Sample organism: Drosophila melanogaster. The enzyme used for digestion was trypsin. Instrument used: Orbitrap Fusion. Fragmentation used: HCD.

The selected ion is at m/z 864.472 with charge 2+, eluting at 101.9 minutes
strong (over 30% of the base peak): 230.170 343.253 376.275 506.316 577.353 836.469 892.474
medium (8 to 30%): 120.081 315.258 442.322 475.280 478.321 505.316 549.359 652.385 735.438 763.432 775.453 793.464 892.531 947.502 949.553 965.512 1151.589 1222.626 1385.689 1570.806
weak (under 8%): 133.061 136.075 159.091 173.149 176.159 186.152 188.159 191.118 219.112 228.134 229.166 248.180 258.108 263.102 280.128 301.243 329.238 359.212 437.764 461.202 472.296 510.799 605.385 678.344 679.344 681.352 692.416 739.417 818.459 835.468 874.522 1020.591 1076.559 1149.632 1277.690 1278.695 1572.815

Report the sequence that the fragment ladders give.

Precursor at m/z 864.472 and 2+, hence neutral mass 1726.929 Da.

y series (read from the C-terminus; start 19.018, water plus a proton):
y1 376.275: +357.257 = K(+229.16)
y2 505.316: +129.041 = E
y3 652.385: +147.069 = F
y4 739.417: +87.032 = S
y5 836.469: +97.052 = P
y6 965.512: +129.043 = E
y7 1151.589: +186.077 = W
y8 1222.626: +71.037 = A
y9 1385.689: +163.063 = Y
From the last y ion to the whole peptide (MH+): 342.25 = L/I with the terminal +229.16

Start at 1.007 (a proton) and follow the b series from the N-terminus:
b1 343.253: +342.246 = L/I with the terminal +229.16
b2 506.316: +163.063 = Y
b3 577.353: +71.037 = A
b4 763.432: +186.079 = W
b5 892.474: +129.042 = E
b7 1076.559: +184.085 = a gap consistent with P + S
From: last b ion; to: whole peptide (MH+ - H2O); difference: 633.37 = a gap, left open

[TMT6plex]-LYAWEPSFEK[TMT6plex] matches; calculated mass 1726.934 Da. The mass differences alone cannot distinguish L from I.

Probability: 99%
Fragment ions:
376.275,y1
505.316,y2
652.385,y3
739.417,y4
836.469,y5
965.512,y6
1151.589,y7
1222.626,y8
1385.689,y9
343.253,b1
506.316,b2
577.353,b3
763.432,b4
892.474,b5
1076.559,b7
818.459,y5-H2O
947.502,y6-H2O
315.258,a1
478.321,a2
549.359,a3
735.438,a4
461.202,int EPSF
120.081,imm(F)
136.075,imm(Y)
159.091,imm(W)
230.170,cleaved tag